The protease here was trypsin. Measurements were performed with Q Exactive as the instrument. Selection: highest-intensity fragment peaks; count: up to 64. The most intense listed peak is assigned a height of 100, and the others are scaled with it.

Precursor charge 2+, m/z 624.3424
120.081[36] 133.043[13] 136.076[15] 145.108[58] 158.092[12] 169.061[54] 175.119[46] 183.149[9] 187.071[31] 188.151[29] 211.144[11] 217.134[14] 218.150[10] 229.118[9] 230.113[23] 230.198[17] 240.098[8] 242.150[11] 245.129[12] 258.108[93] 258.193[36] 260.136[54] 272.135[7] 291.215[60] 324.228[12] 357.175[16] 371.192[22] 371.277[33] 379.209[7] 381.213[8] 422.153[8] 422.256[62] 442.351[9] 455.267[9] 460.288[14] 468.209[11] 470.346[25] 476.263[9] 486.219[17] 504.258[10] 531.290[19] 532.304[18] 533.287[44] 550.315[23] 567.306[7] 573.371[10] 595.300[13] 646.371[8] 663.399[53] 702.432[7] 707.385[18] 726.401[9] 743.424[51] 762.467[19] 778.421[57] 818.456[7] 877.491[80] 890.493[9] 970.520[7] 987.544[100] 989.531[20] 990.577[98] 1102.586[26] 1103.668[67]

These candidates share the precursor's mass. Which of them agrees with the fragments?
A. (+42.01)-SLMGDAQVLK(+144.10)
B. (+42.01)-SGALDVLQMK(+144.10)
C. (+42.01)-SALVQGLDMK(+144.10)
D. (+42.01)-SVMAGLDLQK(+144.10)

B, (+42.01)-SGALDVLQMK(+144.10).

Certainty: 99%
Interpreted peaks: intact tag = 145.108, b2-H2O+ = 169.061, b2+ = 187.071, internal LD = 229.118, a3+ = 230.113, b3-H2O+ = 240.098, internal LQ = 242.150, b3+ = 258.108, y1+ = 291.215, internal GALD = 357.175, b4+ = 371.192, y2+ = 422.256, b5-H2O+ = 468.209, b5+ = 486.219, y3-H2O+ = 532.304, y3-NH3+ = 533.287, y3+ = 550.315, y4-NH3+ = 646.371, y4+ = 663.399, y5+ = 762.467, y6+ = 877.491, y7+ = 990.577